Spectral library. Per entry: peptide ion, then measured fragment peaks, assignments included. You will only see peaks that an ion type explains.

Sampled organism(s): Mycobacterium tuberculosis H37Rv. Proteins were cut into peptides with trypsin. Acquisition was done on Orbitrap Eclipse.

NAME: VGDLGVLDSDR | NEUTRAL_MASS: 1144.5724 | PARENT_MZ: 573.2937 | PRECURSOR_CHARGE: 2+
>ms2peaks
129.102;8 [a2] 157.098;8 [b2]
175.119;25 [y1] 272.125;70 [b3]
286.142;4 [int GDL] 343.162;5 [int GDLG]
357.215;20 [a4] 377.179;20 [y3]
385.211;5 [b4] 414.233;5 [a5]
442.233;11 [b5] 492.206;22 [y4]
605.291;56 [y5] 704.358;24 [y6]
761.380;100 [y7] 874.463;20 [y8]
989.488;13 [y9] 1046.511;35 [y10]
//
P(correct): 99%

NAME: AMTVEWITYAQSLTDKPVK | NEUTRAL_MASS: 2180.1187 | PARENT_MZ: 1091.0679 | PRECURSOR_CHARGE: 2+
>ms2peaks
129.102;14 [y1-H2O] 136.076;9 [Y immonium]
173.128;10 [int TV-CO] 197.130;9 [int PV]
201.123;24 [int TV] 203.086;9 [b2]
286.122;30 [b3-H2O] 304.132;22 [b3]
330.165;13 [int TVE] 343.235;24 [y3]
385.192;14 [b4-H2O] 471.331;37 [y4]
514.233;17 [b5-H2O] 516.243;11 [int TVEW]
532.242;21 [b5] 687.402;13 [y6]
700.315;19 [b6-H2O] 718.324;20 [b6]
887.527;16 [y8] 1015.568;23 [y9]
1086.614;47 [y10] 1249.677;44 [y11]
1276.617;29 [b11-H2O] 1350.725;100 [y12]
1463.816;39 [y13]
//
P(correct): 99%